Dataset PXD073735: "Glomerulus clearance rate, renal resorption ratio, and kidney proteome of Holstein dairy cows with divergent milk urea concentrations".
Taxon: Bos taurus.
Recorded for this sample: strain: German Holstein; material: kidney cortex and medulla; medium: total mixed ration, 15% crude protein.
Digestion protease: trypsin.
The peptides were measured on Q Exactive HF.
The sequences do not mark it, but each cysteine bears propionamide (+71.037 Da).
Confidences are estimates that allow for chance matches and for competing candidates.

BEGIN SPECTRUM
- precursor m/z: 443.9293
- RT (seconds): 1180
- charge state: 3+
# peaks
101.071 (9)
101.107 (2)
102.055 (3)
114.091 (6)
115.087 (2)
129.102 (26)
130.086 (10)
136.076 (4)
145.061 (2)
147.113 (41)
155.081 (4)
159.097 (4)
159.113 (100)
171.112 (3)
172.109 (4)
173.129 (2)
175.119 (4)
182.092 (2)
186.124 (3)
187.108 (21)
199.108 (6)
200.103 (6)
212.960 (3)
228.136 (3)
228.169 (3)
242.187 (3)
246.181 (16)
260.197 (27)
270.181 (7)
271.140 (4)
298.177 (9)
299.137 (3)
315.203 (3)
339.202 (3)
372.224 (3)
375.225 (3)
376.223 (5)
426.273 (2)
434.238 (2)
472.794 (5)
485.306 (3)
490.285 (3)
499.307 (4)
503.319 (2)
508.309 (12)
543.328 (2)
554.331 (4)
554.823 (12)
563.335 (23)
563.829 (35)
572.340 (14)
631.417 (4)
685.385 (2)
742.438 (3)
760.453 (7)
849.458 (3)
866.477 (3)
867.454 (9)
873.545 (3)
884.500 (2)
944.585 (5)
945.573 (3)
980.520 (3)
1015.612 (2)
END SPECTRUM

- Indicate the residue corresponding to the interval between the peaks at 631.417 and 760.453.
  The spacing comes out at 129.036. That corresponds to glutamate (E), residue mass 129.043.

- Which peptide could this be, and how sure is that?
  SVQAAIEKKDLK
Estimated confidence: 99%

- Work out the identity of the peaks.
  101.071 (imm Q), 101.107 (imm K), 102.055 (imm E), 129.102 (y1-18), 130.086 (y1-17), 147.113 (y1), 159.113 (a2), 172.109 (int(QA-28)), 187.108 (b2), 200.103 (int(QA)), 228.136 (int(VQ)), 242.187 (y2-18), 260.197 (y2), 271.140 (int(QAA)), 372.224 (y6-17^2), 375.225 (y3), 472.794 (y8^2), 485.306 (y4-18), 499.307 (y9-18^2), 503.319 (y4), 508.309 (y9^2), 563.335 (y10-18^2), 563.829 (y10-17^2), 572.340 (y10^2), 631.417 (y5), 742.438 (y6-18), 760.453 (y6), 873.545 (y7), 944.585 (y8), 1015.612 (y9)

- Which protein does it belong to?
  Delta(3,5)-Delta(2,4)-dienoyl-CoA isomerase, mitochondrial (ECH1, A0A3Q1LZE5), residues 374 to 385 (shared; other genes: 1).

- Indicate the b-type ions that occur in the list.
  b2.

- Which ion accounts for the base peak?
  At m/z 159.113: a2, corresponding to the first 2 residues (SV), charge 1+, minus CO.

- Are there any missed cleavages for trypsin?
  2 missed, following K8 and K9.